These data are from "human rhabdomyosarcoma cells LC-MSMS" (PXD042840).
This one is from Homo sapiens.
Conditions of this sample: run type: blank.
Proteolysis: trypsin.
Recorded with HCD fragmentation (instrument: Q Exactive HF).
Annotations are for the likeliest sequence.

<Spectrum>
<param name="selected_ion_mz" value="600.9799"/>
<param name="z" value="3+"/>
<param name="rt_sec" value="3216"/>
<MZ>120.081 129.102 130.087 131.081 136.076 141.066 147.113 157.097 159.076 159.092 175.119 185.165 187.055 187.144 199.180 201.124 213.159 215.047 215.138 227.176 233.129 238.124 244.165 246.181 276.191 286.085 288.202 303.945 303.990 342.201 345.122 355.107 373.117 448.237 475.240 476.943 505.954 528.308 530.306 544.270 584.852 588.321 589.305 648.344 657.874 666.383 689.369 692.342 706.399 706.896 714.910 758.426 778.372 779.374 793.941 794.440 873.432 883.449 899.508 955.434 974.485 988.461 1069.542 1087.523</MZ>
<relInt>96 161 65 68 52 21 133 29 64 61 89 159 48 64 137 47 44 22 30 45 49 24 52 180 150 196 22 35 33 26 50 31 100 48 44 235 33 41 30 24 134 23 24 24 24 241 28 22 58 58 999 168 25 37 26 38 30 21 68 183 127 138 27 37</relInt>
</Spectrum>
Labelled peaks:
y1 175.119
y3 475.240
y3++ 238.124
y4 588.321
y5 689.369
y7 899.508
y8++ 528.308
y9++ 584.852
y10++ 666.383
y11++ 714.910
y12++ 758.426
y12+++ 505.954
y13++ 793.941
b2 215.047
b3 286.085
b4 373.117
y10-NH3++ 657.874
y11-NH3++ 706.399
b4-H2O 355.107
a2 187.055
a4 345.122
AS-CO internal 131.081
AS-H2O internal 141.066
AS internal 159.076
LT-CO internal 187.144
LT internal 215.138
PYLR internal 530.306
imm. Y 136.076
y11-NH3++ 13C 706.896
y13++ 13C 794.440
Top hit: C(pyrocam)AASPYLRPLTLHYR, favoured
Neutral mass: 1799.918 Da